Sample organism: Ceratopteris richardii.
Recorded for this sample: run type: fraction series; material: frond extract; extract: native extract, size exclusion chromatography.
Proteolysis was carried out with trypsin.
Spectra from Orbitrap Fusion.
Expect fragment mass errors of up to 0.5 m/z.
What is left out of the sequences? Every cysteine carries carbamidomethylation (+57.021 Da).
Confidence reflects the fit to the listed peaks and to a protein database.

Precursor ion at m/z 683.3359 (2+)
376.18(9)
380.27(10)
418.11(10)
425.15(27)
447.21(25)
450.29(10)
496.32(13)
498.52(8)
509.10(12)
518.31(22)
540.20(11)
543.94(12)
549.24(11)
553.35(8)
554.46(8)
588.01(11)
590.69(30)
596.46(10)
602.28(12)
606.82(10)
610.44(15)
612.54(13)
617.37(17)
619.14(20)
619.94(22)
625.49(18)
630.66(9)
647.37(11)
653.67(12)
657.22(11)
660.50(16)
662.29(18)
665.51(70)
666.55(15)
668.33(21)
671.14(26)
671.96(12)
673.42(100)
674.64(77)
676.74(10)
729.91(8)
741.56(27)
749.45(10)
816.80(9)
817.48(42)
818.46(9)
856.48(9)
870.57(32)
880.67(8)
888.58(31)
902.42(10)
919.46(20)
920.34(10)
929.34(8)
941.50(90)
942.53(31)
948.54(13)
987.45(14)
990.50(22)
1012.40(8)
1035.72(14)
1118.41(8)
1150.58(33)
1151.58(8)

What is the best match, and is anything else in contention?
SQDFAAEVAAQTK, 99%

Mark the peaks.
817.48 → y8
1150.58 → y11
888.58 → y9
447.21 → y4
518.31 → y5
990.50 → b10
919.46 → b9
617.37 → y6
602.28 → b6-H2O
549.24 → b5
749.45 → b7
920.34 → b9 iso1
902.42 → b9-NH3
450.29 → a4
376.18 → y3
818.46 → y8 iso1
1151.58 → y11 iso1

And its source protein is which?
Elongation factor Ts, mitochondrial (EFTS, A0A8T2V4G2), residues 280 to 292.

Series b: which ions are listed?
b5, b7, b9 and b10.

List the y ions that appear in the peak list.
y3, y4, y5, y6, y8, y9 and y11.